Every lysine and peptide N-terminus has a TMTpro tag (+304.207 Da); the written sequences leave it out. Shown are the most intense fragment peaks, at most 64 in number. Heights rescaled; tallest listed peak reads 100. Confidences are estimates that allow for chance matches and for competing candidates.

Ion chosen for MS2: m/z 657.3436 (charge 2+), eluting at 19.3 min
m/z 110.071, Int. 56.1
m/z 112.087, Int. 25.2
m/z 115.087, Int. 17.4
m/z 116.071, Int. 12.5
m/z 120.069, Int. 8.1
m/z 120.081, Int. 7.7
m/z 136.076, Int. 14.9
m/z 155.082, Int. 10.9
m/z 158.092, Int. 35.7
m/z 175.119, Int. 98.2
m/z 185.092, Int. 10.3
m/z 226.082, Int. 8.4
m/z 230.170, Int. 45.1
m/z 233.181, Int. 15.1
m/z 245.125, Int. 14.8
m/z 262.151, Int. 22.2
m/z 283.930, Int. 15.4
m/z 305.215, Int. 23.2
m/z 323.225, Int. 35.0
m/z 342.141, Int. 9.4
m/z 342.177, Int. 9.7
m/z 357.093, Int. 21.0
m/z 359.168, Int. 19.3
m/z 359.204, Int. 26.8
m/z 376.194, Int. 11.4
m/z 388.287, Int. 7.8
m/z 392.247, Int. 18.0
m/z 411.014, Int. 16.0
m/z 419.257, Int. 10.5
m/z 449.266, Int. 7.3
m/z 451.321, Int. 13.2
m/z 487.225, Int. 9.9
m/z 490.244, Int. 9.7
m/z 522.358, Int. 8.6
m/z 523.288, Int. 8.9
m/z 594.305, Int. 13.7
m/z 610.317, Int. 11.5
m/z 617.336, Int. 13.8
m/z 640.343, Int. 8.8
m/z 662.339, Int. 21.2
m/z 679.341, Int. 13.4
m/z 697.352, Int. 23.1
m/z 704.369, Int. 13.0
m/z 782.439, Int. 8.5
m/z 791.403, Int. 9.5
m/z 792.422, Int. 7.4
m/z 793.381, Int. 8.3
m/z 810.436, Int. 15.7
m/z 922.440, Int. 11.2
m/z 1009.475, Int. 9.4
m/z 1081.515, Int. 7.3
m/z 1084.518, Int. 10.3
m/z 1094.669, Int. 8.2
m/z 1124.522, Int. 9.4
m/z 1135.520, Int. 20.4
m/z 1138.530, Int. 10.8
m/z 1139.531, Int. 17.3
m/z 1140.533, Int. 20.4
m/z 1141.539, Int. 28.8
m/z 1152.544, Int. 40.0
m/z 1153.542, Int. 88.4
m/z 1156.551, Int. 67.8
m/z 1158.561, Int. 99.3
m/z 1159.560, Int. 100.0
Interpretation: SMSSLQNSR [99%]
Modified residues: only the fixed ones
Calculated monoisotopic mass: 1312.6730 Da
Precursor error: -0.3 ppm
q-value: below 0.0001
From protein: Golgin subfamily B member 1 (GOLGB1, Q14789)
Position in protein: 2739-2747
Residues the ladder does not order: none
Fragment ions:
112.087: Imm-R-NH3
158.092: y(1)-NH3
175.119: y(1)
245.125: y(2)-NH3
262.151: y(2)
305.215: intact tag
359.168: y(3)-NH3
376.194: y(3)
392.247: b(1)
487.225: y(4)-NH3
523.288: b(2)
610.317: b(3)
617.336: y(5)
679.341: b(4)-H2O
697.352: b(4)
704.369: y(6)
782.439: a(5)
791.403: y(7)
792.422: b(5)-H2O
810.436: b(5)
922.440: y(8)

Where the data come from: Material from Homo sapiens was analysed. Sample conditions: strain: LNCaP; material: nuclear lysate. Proteolytic enzyme: trypsin. Mass spectrometer Orbitrap Exploris 480, fragmentation HCD.